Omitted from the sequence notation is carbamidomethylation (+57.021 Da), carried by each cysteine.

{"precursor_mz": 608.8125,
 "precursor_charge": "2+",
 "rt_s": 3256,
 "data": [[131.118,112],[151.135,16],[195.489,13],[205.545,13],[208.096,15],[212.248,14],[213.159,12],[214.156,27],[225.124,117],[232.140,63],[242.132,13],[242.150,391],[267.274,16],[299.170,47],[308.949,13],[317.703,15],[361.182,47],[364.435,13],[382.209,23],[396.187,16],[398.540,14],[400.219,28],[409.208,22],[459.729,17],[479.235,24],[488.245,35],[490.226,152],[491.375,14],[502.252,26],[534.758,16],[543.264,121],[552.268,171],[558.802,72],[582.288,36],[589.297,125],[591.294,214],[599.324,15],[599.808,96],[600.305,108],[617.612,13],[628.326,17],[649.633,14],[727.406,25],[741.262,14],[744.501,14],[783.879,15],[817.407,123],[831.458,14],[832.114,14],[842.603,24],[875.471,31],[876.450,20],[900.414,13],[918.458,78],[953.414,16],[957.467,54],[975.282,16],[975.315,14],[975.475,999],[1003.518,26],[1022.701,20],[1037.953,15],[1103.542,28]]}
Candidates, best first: {"LQGTK[Succinyl]VEEGR": "very strong"}
Formula: C50H85N15O20; Error: +0.8 ppm; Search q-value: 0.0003; Precursor neutral mass: 1215.610 Da
Fragment ions: 232.140: y2 | 361.182: y3 | 490.226: y4 | 589.297: y5 | 817.407: y6 | 409.208: y6 2+ | 918.458: y7 | 459.729: y7 2+ | 975.475: y8 | 488.245: y8 2+ | 1103.542: y9 | 552.268: y9 2+ | 242.150: b2 | 299.170: b3 | 400.219: b4 | 628.326: b5 | 727.406: b6 | 957.467: y8-H2O | 479.235: y8-H2O 2+ | 543.264: y9-H2O 2+ | 225.124: b2-NH3 | 382.209: b4-H2O | 214.156: a2 | 599.808: prec-H2O 2+ | 600.305: prec-NH3 2+

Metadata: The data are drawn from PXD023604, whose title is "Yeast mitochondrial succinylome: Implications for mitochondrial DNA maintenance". organism=Saccharomyces cerevisiae. Recorded for this sample: material: mitochondria (mitoplasts); genotype: wild type; extract: anti-succinyllysine enrichment. Enzymatic digestion was performed using trypsin. The instrument in this experiment was LTQ Orbitrap Elite; ions were fragmented by HCD.